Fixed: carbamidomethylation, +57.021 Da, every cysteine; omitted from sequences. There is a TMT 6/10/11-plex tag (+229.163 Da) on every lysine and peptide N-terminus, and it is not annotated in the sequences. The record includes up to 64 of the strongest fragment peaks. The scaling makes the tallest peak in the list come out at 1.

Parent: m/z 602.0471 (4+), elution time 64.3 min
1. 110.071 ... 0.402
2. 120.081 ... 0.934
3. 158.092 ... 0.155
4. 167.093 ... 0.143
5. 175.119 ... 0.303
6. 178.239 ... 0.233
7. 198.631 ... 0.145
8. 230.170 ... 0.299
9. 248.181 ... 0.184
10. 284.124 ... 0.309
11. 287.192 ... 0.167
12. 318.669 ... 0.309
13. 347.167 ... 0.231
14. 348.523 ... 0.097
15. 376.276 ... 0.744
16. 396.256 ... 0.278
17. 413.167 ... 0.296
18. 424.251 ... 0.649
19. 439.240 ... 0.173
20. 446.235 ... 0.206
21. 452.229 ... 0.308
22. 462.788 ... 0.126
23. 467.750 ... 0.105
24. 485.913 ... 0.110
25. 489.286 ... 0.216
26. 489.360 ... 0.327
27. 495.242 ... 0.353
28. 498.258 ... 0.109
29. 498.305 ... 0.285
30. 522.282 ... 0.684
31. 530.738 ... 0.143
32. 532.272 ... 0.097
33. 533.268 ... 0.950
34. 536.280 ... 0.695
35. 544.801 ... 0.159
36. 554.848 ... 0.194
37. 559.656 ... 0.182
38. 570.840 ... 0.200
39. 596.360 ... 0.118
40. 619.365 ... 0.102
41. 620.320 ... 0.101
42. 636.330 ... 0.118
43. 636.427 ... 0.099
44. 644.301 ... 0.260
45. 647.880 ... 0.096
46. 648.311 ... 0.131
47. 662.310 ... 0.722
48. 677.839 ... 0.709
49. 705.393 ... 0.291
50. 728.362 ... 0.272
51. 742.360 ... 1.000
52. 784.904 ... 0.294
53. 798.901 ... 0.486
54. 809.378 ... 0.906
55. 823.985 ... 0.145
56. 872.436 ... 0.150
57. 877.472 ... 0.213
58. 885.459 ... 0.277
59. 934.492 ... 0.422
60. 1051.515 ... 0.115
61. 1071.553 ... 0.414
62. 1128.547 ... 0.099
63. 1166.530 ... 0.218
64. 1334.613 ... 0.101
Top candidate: GHPDLQGHPADEIFESVGDR - very strong, 99%
Mods: only the fixed ones | Theoretical neutral mass: 2404.1610 Da | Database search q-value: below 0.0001
Interpreted peaks: {"immonium H": 110.071, "immonium F": 120.081, "y1-NH3": 158.092, "y1": 175.119, "cleaved tag": 230.170, "int(PAD)": 284.124, "b1": 287.192, "b4 2+": 318.669, "y3": 347.167, "a2": 396.256, "int(PADE)": 413.167, "b2": 424.251, "b6 2+": 439.240, "y4": 446.235, "b11 3+": 452.229, "b7 2+": 467.750, "b12 3+": 495.242, "y5": 533.268, "b8 2+": 536.280, "b10 2+": 620.320, "b4": 636.330, "y6-H2O": 644.301, "int(PDLQGH)": 648.311, "y6": 662.310, "b11 2+": 677.839, "b12 2+": 742.360, "b13 2+": 798.901, "y7": 809.378, "b14 2+": 872.436, "b6": 877.472, "b7": 934.492, "y9": 1051.515, "b8": 1071.553, "y10": 1166.530, "y12": 1334.613}

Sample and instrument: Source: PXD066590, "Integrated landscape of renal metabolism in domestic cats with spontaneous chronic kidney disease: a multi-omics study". The material is from Felis catus. Sample conditions: material: kidney medulla. Digestion was done with trypsin. Acquisition instrument: Orbitrap Fusion Lumos.